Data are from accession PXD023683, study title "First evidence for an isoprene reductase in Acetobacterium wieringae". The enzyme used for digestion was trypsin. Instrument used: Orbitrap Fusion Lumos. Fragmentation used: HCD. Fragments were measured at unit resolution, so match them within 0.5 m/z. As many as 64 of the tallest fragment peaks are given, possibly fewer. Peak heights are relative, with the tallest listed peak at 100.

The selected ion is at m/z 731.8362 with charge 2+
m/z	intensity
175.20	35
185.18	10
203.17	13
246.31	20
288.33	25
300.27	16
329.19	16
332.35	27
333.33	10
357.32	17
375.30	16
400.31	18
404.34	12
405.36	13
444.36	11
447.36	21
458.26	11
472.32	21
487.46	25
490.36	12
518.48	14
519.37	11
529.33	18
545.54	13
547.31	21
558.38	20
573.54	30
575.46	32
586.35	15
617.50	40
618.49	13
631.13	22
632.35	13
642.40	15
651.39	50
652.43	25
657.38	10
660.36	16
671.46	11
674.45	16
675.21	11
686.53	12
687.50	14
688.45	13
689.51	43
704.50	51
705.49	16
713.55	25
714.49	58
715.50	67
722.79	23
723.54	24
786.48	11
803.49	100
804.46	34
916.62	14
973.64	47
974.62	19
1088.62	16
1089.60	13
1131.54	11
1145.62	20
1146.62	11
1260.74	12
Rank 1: DSDGDGIVEKDGQK - 99%
PTMs: none
Chemical formula: C58H95N17O27
Precursor error: -0.3 ppm
Intensity explained: 56%
Bonds covered: 11 of 13
Measured neutral mass: 1461.658 Da
Interpreted peaks: a2 (175.20), b2-H2O (185.18), b2 (203.17), b3-H2O (300.27), y3 (332.35), b4-H2O (357.32), b4 (375.30), y4 (447.36), b5-H2O (472.32), y9^2 (487.46), b5 (490.36), b6-H2O (529.33), b6 (547.31), y5-NH3 (558.38), y11^2 (573.54), y5 (575.46), y12^2 (631.13), b7-H2O (642.40), b7 (660.36), y13^2 (674.45), y6-NH3 (687.50), y6 (704.50), y6+i (705.49), y7-NH3 (786.48), y7 (803.49), y7+i (804.46), y8 (916.62), y9 (973.64), y9+i (974.62), y10 (1088.62), y10+i (1089.60), b11 (1131.54), y11 (1145.62), y11+i (1146.62), y12 (1260.74)